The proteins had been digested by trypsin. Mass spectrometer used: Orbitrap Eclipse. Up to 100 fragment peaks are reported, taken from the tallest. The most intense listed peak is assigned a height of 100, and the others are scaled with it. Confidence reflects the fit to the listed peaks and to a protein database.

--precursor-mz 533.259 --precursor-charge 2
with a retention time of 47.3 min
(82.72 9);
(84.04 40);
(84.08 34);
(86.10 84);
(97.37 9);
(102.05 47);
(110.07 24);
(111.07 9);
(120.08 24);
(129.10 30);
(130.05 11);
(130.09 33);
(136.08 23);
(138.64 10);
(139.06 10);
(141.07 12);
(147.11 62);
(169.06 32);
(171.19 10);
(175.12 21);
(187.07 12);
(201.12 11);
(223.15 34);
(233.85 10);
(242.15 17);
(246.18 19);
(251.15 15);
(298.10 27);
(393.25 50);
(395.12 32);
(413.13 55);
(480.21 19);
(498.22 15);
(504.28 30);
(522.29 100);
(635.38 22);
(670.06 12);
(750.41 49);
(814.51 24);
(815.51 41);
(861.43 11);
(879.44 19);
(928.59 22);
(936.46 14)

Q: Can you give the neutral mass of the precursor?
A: Take the m/z, subtract 1.00728, multiply what remains by 2, and you get 1064.503 Da.

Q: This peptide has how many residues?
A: Residue count: 9.

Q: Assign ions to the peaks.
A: y1 +K = 147.11, y2 +V = 246.18, y3 +F = 393.25, y4 +E = 522.29, y5 +I = 635.38, y6 +D = 750.41, y7 +E = 879.44, y8 +G = 936.46, b2 +EG = 187.07, y1-H2O = 129.10, y1-NH3 = 130.09, y4-H2O = 504.28, y7-H2O = 861.43, b2-H2O = 169.06, b3-H2O = 298.10, b4-H2O = 413.13, a1 = 102.05, immonium E-H2O = 84.04, immonium K-NH3 = 84.08, immonium L/I = 86.10, immonium F = 120.08

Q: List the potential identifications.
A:
1. EGEDIEFVK	99%

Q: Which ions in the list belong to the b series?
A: b2.